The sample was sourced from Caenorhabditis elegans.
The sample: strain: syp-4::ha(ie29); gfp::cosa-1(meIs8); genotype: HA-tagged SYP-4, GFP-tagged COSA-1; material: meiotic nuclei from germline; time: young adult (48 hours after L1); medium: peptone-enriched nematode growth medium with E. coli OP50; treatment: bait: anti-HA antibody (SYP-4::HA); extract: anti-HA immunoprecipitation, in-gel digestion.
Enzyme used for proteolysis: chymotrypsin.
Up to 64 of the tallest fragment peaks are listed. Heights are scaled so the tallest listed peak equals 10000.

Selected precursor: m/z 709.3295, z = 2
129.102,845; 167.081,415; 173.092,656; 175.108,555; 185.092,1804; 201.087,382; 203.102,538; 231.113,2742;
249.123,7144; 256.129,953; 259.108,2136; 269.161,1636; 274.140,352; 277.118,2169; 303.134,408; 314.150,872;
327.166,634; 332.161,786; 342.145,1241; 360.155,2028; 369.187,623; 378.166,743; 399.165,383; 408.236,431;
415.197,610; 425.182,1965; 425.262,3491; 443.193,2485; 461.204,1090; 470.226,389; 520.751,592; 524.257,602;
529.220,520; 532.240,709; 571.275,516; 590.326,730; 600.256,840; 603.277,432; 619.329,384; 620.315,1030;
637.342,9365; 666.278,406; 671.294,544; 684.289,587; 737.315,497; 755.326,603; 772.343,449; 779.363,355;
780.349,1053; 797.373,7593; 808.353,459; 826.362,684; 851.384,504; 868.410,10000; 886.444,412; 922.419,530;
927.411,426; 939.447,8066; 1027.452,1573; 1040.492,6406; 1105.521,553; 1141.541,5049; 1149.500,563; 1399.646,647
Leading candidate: EFTTAAC[Carbamidomethyl]PDRHL [0.99]
Mods: carbamidomethylation on C7
Molecular formula: C60H92N18O20S
Error: -0.8 ppm
Matched intensity: 77%
Backbone bonds with an ion: 8 of 11
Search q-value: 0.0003
Taxon: Caenorhabditis elegans
Order taken from the database: E1-F2, P8-D9, H11-L12
Fragment ions: {"868.410": "y7", "637.342": "y5", "939.447": "y8", "797.373": "y6", "249.123": "a2", "1040.492": "y9", "1141.541": "y10", "425.262": "y3", "277.118": "b2", "259.108": "b2-H2O", "360.155": "b3-H2O", "185.092": "internal TT-H2O", "269.161": "y2", "461.204": "b4-H2O", "780.349": "y6-NH3", "620.315": "y5-NH3", "256.129": "internal TTA-H2O", "378.166": "b3", "532.240": "b5-H2O", "173.092": "internal TA", "369.187": "internal PDR", "520.751": "y9^2+", "1149.500": "b10", "175.108": "internal TT-CO", "203.102": "internal TT", "922.419": "y8-NH3", "529.220": "internal C[Carbamidomethyl]PDR", "571.275": "y10^2+", "851.384": "y7-NH3", "603.277": "b6-H2O", "408.236": "y3-NH3", "470.226": "y8^2+", "619.329": "y5-H2O", "779.363": "y6-H2O", "274.140": "internal TTA"}